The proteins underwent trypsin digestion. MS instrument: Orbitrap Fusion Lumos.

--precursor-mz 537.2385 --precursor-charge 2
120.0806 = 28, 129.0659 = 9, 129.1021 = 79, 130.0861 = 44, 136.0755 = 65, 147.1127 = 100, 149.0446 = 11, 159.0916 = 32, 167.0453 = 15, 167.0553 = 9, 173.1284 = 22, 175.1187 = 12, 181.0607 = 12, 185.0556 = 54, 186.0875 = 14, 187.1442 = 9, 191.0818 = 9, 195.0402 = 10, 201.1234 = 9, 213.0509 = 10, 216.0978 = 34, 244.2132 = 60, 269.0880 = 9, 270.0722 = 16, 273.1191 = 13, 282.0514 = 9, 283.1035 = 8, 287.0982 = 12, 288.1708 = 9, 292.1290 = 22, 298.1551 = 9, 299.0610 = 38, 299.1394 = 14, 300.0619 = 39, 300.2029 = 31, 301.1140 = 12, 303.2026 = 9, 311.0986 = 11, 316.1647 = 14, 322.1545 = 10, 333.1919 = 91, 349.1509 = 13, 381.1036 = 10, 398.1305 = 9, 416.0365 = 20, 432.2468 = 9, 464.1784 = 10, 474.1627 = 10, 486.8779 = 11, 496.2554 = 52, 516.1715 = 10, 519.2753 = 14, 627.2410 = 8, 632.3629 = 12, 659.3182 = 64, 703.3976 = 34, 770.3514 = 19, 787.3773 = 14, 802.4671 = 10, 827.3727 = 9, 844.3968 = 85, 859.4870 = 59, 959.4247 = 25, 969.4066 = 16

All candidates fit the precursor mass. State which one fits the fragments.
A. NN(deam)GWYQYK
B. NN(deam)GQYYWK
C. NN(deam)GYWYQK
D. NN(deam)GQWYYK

B. Matched ions (b and y): 5 for A, 8 for B, 5 for C and 6 for D.

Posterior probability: 99%
Identified fragments: y1 (147.11) | y2 (333.19) | y6 (844.40) | y1-18 (129.10) | Y immonium (136.08) | y4 (659.32) | y3 (496.26) | y1-17 (130.09) | W immonium (159.09) | y7 (959.42) | internal QY (292.13) | y5-17 (770.35) | b3-17 (270.07) | y5 (787.38) | y2-17 (316.16) | internal GQ (186.09) | internal GQY (349.15) | internal N(deam)GQ (301.11) | b3 (287.10) | b2-17 (213.05) | internal N(deam)GQY (464.18) | b4-17 (398.13) | y6-17 (827.37) | b3-18 (269.09)